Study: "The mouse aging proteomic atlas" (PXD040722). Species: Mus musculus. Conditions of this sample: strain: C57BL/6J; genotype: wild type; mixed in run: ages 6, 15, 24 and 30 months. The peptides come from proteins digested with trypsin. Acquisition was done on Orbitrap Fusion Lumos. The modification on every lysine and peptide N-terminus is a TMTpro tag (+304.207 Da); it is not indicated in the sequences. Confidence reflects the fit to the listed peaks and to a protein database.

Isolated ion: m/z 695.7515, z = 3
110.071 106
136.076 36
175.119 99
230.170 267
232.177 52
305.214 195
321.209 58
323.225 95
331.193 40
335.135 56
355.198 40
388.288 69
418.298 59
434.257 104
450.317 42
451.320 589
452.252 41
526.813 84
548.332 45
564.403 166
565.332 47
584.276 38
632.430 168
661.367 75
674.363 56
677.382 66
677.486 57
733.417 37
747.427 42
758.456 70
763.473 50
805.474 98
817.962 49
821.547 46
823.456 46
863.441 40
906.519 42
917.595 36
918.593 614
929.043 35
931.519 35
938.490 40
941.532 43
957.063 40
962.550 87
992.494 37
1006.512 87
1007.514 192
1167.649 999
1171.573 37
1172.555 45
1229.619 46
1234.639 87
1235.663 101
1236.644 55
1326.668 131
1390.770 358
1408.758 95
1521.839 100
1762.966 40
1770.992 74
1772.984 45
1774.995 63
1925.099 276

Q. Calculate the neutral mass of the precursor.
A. In daltons, 2084.233, from (m/z − 1.00728) × 3.

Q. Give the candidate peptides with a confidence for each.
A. EKGEDPGSLIK (0.99)

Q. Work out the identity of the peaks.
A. cleaved tag 305.214, internal PGSL 355.198, b_1 434.257, y_1 451.320, b_4 2+ 526.813, y_2 564.403, b_7 2+ 661.367, y_3 677.486, b_10 2+ 817.962, y_5 821.547, y_6 918.593, b_5 1167.649, b_8 1408.758, b_9 1521.839

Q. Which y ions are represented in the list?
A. y1, y2, y3, y5 and y6.

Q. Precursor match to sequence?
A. m/z (calc) = 695.7506; error = +1.3 ppm.

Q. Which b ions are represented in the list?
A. b1, b4, b5, b7, b8, b9 and b10.